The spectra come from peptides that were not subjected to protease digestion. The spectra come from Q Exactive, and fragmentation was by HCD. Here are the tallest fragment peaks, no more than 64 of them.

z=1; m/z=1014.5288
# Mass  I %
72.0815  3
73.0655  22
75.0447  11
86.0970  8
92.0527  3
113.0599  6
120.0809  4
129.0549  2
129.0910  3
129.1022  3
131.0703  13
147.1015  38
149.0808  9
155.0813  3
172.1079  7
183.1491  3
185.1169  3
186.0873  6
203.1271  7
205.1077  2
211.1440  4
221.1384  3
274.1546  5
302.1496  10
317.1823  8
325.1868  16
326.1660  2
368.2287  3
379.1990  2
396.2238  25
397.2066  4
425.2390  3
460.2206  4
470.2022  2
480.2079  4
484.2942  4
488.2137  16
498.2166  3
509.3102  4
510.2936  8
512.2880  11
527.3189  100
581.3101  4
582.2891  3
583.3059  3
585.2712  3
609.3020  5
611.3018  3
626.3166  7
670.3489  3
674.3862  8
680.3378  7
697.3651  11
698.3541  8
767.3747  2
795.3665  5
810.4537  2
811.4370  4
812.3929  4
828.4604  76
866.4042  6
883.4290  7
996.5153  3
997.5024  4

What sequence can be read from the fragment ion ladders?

Precursor neutral mass is 1013.522 Da (m/z 1014.5288, charge state 1+).

y series from the C-terminal end, starting value H2O + H+ (19.018):
y(n) 317.1823: +298.1645 = an unread stretch
y(n) 527.3189: +210.1366 = possibly L/I + P
y(n) 674.3862: +147.0673 = F
y(n) 828.4604: +154.0742 = possibly G + P
Last y -> MH+ (whole peptide): 186.07 = possibly W, or A + D, or E + G

The b series goes from the N-terminus, and its starting value is a proton (1.007):
b(n) 488.2137: +487.2064 = an unread stretch
b(n) 585.2712: +97.0575 = P
b(n) 698.3541: +113.0829 = L/I
b(n) 812.3929: +114.0388 = N
b(n) 883.4290: +71.0361 = A
Final b -> MH+ less water: 113.09 = L/I

Sequence with mass gaps: <gap 186.07><gap 154.0742>FPLNAL. L stands for leucine or isoleucine, which have the same mass.

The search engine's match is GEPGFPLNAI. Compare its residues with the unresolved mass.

- GE: calculated 186.064, observed 186.07
- PG: calculated 154.074, observed 154.0742
The whole peptide comes to 1013.518 Da, against 1013.522 measured.

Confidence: high, 99%
Explained peaks: 86.0970: imm(L/I); 120.0809: imm(F); 155.0813: internal PG; 183.1491: internal PL-CO; 186.0873: internal NA; 211.1440: internal PL; 302.1496: internal PGF; 317.1823: y3+; 325.1868: internal PLN; 396.2238: internal PLNA; 460.2206: a5+; 470.2022: b5-H2O+; 488.2137: b5+; 510.2936: y5-NH3+; 512.2880: internal PGFPL; 527.3189: y5+; 585.2712: b6+; 674.3862: y6+; 680.3378: b7-H2O+; 698.3541: b7+; 795.3665: b8-NH3+; 811.4370: y8-NH3+; 812.3929: b8+; 828.4604: y8+; 866.4042: b9-NH3+; 883.4290: b9+; 996.5153: parent-H2O+; 997.5024: parent-NH3+